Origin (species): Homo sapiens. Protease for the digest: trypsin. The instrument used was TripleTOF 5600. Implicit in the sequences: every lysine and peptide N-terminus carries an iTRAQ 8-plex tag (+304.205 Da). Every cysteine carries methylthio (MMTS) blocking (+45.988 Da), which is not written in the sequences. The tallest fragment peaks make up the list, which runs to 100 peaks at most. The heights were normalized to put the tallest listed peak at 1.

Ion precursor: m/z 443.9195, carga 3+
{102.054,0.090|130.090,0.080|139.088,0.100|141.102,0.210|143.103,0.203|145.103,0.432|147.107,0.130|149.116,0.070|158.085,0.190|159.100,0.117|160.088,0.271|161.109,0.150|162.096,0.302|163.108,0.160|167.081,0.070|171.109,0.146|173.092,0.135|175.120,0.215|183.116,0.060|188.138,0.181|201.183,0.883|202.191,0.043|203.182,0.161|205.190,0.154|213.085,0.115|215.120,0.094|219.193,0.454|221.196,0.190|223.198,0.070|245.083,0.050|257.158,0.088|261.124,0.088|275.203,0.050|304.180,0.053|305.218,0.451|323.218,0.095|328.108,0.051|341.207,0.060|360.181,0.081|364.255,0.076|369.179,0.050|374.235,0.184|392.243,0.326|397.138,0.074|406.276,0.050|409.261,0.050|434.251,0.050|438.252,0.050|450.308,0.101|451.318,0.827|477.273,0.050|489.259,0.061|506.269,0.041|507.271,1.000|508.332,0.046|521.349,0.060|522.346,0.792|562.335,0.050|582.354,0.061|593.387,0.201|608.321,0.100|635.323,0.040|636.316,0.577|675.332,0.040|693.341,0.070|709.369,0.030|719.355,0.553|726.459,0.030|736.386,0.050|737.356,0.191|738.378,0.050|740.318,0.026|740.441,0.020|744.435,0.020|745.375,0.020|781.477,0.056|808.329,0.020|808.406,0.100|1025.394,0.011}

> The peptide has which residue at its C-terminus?
Lysine, K.

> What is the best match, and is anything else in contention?
- SDETAAK (0.99)

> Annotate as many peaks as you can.
  451.32 y1
  522.35 y2
  593.39 y3
  392.24 b1
  507.27 b2
  636.32 b3
  737.36 b4
  808.41 b5
  489.26 b2-H2O
  719.36 b4-H2O
  364.26 a1
  608.32 a3
  709.37 a4
  438.25 precursor-NH3^3
  102.05 imm. E

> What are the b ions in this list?
b1, b2, b3, b4 and b5.